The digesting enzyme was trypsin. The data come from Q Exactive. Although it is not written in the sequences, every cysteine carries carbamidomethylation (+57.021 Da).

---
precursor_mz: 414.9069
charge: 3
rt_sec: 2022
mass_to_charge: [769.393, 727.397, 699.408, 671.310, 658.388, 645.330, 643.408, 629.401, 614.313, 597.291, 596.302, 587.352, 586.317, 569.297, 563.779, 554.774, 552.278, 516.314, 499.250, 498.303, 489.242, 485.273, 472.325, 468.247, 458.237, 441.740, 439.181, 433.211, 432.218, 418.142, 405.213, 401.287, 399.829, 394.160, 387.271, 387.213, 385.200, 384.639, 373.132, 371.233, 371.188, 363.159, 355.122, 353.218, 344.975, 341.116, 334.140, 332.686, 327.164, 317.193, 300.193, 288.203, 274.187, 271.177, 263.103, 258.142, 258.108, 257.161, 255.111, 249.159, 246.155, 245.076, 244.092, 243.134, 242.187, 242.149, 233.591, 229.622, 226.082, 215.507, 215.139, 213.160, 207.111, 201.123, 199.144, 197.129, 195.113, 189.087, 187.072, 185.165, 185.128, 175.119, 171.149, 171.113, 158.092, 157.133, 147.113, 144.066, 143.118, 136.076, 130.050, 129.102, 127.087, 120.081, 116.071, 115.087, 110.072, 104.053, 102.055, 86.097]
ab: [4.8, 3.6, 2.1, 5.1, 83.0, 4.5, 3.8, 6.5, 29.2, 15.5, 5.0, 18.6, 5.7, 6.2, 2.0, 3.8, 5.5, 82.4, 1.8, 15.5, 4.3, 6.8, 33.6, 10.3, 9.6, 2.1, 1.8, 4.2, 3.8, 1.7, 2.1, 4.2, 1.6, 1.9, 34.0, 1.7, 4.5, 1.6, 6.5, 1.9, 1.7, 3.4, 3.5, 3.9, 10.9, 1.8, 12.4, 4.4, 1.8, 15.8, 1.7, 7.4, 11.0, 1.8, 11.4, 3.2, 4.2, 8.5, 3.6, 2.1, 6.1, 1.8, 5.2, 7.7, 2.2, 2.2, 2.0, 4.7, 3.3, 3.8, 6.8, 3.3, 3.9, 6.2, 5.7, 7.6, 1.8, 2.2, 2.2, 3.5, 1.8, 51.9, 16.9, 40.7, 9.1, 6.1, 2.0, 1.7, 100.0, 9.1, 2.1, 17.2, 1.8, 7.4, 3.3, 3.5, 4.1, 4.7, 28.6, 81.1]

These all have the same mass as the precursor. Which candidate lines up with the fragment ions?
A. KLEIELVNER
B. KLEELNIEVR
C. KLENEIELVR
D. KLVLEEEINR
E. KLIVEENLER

C = KLENEIELVR.

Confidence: 99%
Interpreted peaks: 86.10 = imm(L/I); 102.06 = imm(E); 158.09 = y1-NH3; 175.12 = y1; 242.19 = b2; 257.16 = y2-NH3; 274.19 = y2; 353.22 = b3-H2O; 355.12 = internal ENE-H2O; 371.23 = b3; 373.13 = internal ENE; 387.27 = y3; 468.25 = b4-NH3; 485.27 = b4; 498.30 = y4-H2O; 516.31 = y4; 586.32 = a5; 596.30 = b5-H2O; 597.29 = b5-NH3; 614.31 = b5; 629.40 = y5; 699.41 = a6; 727.40 = b6
Apparently also in the isolation window: AVADALIR (2+, m/z 414.75): 171.11 = b2; 242.15 = b3; 288.20 = y2; 401.29 = y3; 472.33 = y4; 587.35 = y5; 658.39 = y6